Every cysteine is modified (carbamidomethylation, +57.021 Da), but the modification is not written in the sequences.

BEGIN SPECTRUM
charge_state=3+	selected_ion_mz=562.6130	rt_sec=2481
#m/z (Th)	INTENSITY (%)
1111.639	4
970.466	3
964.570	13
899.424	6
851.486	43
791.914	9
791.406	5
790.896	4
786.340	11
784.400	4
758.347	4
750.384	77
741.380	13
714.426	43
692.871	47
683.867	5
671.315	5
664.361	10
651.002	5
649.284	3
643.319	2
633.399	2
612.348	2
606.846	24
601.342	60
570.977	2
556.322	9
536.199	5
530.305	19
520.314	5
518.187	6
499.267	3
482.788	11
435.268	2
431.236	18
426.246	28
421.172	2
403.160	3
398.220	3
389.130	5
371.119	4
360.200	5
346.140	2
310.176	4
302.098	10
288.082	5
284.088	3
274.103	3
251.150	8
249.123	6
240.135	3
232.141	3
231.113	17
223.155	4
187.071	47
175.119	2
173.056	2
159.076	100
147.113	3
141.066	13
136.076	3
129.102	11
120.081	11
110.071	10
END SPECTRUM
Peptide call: DADGDTFLHIAVAQGR
Probability: 99%
Monoisotopic mass: 1684.8169 Da | Matched intensity: 83% | Precursor neutral mass: 1684.817 Da | Order taken from the database: D1-A2
Peak annotations:
H immonium: 110.07
F immonium: 120.08
a2: 159.08
internal-DG: 173.06
y1: 175.12
b2: 187.07
internal-LH-CO: 223.16
internal-TF-H2O: 231.11
y2: 232.14
internal-TF: 249.12
internal-LH: 251.15
a3: 274.10
b3-H2O: 284.09
internal-DGD: 288.08
b3: 302.10
y3: 360.20
internal-DGDT: 389.13
internal-FLH: 398.22
internal-GDTF: 421.17
y8^2+: 426.25
y4: 431.24
y9^2+: 482.79
internal-TFLH: 499.27
y5: 530.31
y10^2+: 556.32
y6: 601.34
y11^2+: 606.85
y12^2+: 664.36
y13-H2O^2+: 683.87
y13^2+: 692.87
y7: 714.43
y14-H2O^2+: 741.38
y14^2+: 750.38
y8: 851.49
y9: 964.57
y10: 1111.64

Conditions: Experimental condition: run type: standard. For these spectra the fragmentation method was HCD. The peptides are synthetic standards.